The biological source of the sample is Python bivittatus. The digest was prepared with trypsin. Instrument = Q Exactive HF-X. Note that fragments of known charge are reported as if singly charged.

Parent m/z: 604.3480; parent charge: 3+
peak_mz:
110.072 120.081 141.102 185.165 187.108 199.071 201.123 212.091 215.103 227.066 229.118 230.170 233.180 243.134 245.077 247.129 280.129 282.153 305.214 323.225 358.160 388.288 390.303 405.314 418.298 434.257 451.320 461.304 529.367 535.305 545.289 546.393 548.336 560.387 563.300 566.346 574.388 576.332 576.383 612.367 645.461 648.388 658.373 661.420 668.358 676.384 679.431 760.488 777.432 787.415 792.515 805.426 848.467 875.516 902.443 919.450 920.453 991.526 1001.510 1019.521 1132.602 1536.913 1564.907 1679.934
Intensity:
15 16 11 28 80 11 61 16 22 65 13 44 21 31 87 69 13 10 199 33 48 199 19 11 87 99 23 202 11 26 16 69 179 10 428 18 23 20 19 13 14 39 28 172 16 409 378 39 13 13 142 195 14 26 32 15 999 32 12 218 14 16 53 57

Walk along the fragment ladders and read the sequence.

Precursor m/z 604.3480, charge 3+, neutral mass 1810.022 Da.

From a start of water plus a proton (19.018), the y ions read from the C-terminal end:
y2 247.129: +228.111 = maybe D + L/I, or E + V, or M + P; order not shown
y3 679.431: +432.302 = K(+304.21)
y4 792.515: +113.084 = L/I
Delta (MH+ - last y): 1018.51 = a gap, not read here

For the b series, read from the N-terminus and start from a proton (1.007):
b1 434.257: +433.250 = E with the terminal +304.21
b2 563.300: +129.043 = E
b3 676.384: +113.084 = L/I
b4 805.426: +129.042 = E
b5 920.453: +115.027 = D
b6 1019.521: +99.068 = V
b7 1132.602: +113.081 = L/I
b8 1564.907: +432.305 = K(+304.21)
b9 1679.934: +115.027 = D
The last b ion falls 113.08 short of MH+ minus water, which corresponds to L/I

Match = [TMTpro]-EELEDVIK[TMTpro]DI, mass (calc.) = 1810.022 Da. The steps do not tell L from I, so the letters chosen there are not shown by the ladders.

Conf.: 99%
Peak identities: 187.108 (internal DV-CO); 215.103 (internal DV); 227.066 (internal ED-H2O); 229.118 (y2-H2O); 243.134 (internal EL); 245.077 (internal ED); 247.129 (y2); 305.214 (whole tag); 358.160 (internal LED); 434.257 (b1); 535.305 (a2); 545.289 (b2-H2O); 546.393 (internal IK[TMTpro]); 548.336 (internal K[TMTpro]D); 563.300 (b2); 645.461 (internal VIK[TMTpro]); 648.388 (a3); 658.373 (b3-H2O); 661.420 (y3-H2O); 676.384 (b3); 679.431 (y3); 760.488 (internal DVIK[TMTpro]); 777.432 (a4); 787.415 (b4-H2O); 792.515 (y4); 805.426 (b4); 902.443 (b5-H2O); 920.453 (b5); 991.526 (a6); 1001.510 (b6-H2O); 1019.521 (b6); 1132.602 (b7); 1536.913 (a8); 1564.907 (b8); 1679.934 (b9)